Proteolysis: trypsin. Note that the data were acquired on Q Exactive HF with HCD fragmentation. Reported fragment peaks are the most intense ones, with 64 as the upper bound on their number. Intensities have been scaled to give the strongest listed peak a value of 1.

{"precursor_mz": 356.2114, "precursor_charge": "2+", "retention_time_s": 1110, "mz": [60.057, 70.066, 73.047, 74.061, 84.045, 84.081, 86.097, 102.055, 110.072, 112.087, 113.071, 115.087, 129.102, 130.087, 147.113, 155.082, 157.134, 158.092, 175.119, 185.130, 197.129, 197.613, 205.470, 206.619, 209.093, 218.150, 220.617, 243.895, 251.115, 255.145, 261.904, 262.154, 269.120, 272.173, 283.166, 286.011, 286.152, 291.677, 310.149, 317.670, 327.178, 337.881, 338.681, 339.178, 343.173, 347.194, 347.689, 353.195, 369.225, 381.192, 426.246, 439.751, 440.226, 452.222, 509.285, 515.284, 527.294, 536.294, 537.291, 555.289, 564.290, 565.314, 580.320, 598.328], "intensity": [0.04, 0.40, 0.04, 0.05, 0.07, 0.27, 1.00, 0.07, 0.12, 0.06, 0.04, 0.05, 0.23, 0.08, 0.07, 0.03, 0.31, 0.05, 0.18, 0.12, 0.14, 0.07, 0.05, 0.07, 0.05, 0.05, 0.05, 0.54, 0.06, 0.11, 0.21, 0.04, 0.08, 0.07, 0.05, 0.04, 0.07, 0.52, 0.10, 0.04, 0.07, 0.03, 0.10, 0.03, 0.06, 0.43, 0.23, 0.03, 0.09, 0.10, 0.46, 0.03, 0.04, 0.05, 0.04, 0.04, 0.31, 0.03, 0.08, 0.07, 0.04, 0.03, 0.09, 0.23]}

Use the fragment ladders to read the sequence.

The precursor has m/z 356.2114 and charge 2+, which gives a neutral mass of 710.408 Da.

Here is the y series, read from the C-terminus and starting from water plus a proton (19.018):
y1 147.113: +128.095 = K
y2 218.150: +71.037 = A
y4 426.246: +208.096 = perhaps A + H (order unknown)
y5 527.294: +101.048 = T
y6 598.328: +71.034 = A
Between the last y ion and the whole peptide (MH+): 113.09 = L/I

The b series is read from the N-terminus and starts from a proton (1.007):
b2 185.130: +184.123 = perhaps A + L/I (order unknown)
b 565.314: +380.184 = an open gap
The last b ion falls 128.09 short of MH+ minus water, which corresponds to K

These steps get as far as LAT[208.096 Da]AK, leaving the gaps open. L stands for leucine or isoleucine, which have the same mass.

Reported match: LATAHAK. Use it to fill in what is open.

Gap 208.096 -> AH (208.096)
Peptide mass: 710.408 Da (calculated).

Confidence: strong, 95%
Fragment matches: 74.06 [T immonium]; 84.08 [K-NH3 immonium]; 86.10 [L/I immonium]; 110.07 [H immonium]; 129.10 [y1-H2O]; 130.09 [y1-NH3]; 147.11 [y1]; 157.13 [a2]; 185.13 [b2]; 218.15 [y2]; 255.15 [y5-H2O^2+]; 310.15 [int. TAH]; 381.19 [int. ATAH]; 426.25 [y4]; 509.29 [y5-H2O]; 527.29 [y5]; 565.31 [b6]; 580.32 [y6-H2O]; 598.33 [y6]